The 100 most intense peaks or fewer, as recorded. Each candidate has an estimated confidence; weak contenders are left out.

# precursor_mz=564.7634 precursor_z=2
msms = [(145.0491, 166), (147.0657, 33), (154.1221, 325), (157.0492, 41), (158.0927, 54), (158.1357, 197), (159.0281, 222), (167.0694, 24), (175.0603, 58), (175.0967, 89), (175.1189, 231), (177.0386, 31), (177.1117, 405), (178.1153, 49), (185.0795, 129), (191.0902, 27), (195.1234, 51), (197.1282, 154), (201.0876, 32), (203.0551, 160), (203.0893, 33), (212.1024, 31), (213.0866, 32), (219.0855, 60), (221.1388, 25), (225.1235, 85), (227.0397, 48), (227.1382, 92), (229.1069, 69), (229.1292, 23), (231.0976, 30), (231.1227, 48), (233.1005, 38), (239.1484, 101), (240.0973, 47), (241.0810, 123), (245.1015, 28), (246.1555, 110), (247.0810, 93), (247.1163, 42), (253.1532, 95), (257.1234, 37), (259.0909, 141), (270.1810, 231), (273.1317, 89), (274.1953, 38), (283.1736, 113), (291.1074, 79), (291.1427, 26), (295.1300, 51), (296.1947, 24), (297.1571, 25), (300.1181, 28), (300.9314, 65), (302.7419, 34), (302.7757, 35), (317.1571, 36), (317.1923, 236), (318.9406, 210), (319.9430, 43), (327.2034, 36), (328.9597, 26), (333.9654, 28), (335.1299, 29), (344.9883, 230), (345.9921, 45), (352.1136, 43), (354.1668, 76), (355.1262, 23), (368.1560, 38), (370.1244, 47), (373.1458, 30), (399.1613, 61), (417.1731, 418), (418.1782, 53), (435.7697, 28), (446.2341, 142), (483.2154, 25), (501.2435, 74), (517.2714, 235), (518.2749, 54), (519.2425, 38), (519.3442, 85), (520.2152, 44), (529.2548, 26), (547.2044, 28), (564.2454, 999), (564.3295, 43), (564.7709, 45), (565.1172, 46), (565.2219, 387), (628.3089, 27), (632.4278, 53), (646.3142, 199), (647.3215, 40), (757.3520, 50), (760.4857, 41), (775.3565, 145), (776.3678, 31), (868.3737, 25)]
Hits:
#1 (-17.03)-QLEEEAEAAR | 99%
Mass error: +2.4 ppm
Share of listed intensity explained: 20%
Bonds covered: 8 of 9
Protein: Fe2OG dioxygenase domain-containing protein (CHLRE_09g412350v5, A0A2K3DFQ9)
Location: 460-469
Taxon: Chlamydomonas reinhardtii
Measured neutral mass: 1127.512 Da
Assignments: 175.1189: y1; 246.1555: y2; 317.1923: y3; 446.2341: y4; 517.2714: y5; 646.3142: y6; 775.3565: y7; 225.1235: b2; 354.1668: b3; 158.0927: y1-NH3; 229.1292: y2-NH3; 628.3089: y6-H2O; 757.3520: y7-H2O; 197.1282: a2; 518.2749: y5 iso1; 647.3215: y6 iso1

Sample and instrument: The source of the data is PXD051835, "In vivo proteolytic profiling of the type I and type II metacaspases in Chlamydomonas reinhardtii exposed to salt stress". Source species: Chlamydomonas reinhardtii. Conditions of this sample: material: cells; extract: N-terminal peptides enriched by strong cation exchange; mix: wild type (light label) and metacaspase mutant (heavy label). For digestion, trypsin was used. Setup: Q Exactive HF, HCD.